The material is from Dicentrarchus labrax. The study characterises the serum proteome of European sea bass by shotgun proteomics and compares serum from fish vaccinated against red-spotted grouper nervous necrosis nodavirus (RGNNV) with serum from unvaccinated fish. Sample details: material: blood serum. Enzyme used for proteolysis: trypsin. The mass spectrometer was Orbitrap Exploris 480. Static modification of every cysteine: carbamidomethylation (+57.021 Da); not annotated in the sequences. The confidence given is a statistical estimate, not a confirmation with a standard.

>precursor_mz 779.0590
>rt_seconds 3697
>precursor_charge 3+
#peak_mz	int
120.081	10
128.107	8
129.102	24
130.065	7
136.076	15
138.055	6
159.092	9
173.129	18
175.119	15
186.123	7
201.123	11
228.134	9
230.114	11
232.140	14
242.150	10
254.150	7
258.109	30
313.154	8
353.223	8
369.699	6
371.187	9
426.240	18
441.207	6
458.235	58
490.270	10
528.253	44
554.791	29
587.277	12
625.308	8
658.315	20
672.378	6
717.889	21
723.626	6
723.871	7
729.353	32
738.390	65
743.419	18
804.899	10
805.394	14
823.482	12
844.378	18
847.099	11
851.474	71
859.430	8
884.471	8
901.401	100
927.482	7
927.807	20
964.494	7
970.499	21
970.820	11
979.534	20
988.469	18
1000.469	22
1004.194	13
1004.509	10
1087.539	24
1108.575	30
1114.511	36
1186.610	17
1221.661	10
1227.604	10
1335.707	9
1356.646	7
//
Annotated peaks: 175.119 (y1 +R), 232.140 (y2 +G), 458.235 (y4 +PE), 587.277 (y5 +E), 658.315 (y6 +A), 729.353 (y7 +A), 844.378 (y8 +D), 901.401 (y9 +G), 1000.469 (y10 +V), 1114.511 (y11 +N), 1227.604 (y12 +L), 1356.646 (y13 +E), 528.253 (b5), 625.308 (b6 +P), 313.154 (b6^2), 738.390 (b7 +L), 369.699 (b7^2), 851.474 (b8 +I), 426.240 (b8^2), 979.534 (b9 +Q), 490.270 (b9^2), 1108.575 (b10 +E), 554.791 (b10^2), 1221.661 (b11 +L), 1335.707 (b12 +N), 717.889 (b13^2 +V), 441.207 (y4-NH3), 823.482 (a8), 228.134 (int LN), 230.114 (int QE-CO), 242.150 (int IQ), 258.109 (int QE)
Ranked matches:
1. RANADPLIQELNVGDAAEPEGR	0.99
Modified residues: none
Monoisotopic mass: 2334.1564 Da
Error: -0.5 ppm
Matched intensity: 67%
Cleavages seen: 16 of 21
Stretches of unproven order: R1-D5, P19-E20